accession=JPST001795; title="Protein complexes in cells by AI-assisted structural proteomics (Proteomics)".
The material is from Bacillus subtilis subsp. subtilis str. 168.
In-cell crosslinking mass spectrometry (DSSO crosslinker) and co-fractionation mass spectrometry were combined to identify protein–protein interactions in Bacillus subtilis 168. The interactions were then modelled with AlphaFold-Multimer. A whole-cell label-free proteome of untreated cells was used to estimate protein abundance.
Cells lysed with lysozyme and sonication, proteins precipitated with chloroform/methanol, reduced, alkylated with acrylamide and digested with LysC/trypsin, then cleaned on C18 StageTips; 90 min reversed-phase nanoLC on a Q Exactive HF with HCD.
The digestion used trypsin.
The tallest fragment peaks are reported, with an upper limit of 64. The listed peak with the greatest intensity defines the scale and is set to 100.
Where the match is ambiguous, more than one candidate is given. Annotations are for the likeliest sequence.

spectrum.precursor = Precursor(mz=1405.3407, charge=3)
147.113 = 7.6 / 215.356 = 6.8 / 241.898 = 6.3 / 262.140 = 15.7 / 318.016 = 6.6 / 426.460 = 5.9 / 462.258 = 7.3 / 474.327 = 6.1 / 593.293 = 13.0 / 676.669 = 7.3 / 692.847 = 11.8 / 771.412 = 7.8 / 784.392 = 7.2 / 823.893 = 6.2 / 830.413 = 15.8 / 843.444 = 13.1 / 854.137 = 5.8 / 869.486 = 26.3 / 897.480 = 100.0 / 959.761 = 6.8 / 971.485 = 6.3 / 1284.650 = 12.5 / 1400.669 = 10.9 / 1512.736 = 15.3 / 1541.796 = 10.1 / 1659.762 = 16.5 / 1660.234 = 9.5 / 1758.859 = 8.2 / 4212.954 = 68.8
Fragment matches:
  897.480 b8
  869.486 a8
  830.413 b14++
  262.140 y2
  1512.736 b13
  843.444 y7
  593.293 y5
  1284.650 y11
  692.847 b12++
  1541.796 y14
  1758.859 b15
  771.412 y14++
  147.113 y1
  462.258 y4
  784.392 b7
  971.485 y8
Matches:
1. RALEEANLPFNEQFVAEGDYTYDSGLEALQHLMSLDK (90%)
PTMs: none
Calculated mass: 4212.9950 Da
Error: +1.2 ppm
Share of listed intensity explained: 63%
Bonds covered: 14 of 36
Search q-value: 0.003
Protein match: Catabolite control protein A (ccpA, P25144)
Protein's organism: Bacillus subtilis
Observed mass: 4213.000 Da
Residues whose order the peaks leave open: R1-N7, P9-E12, A16-D23, S24-L26, E27-L29, H31-L32, S34-L35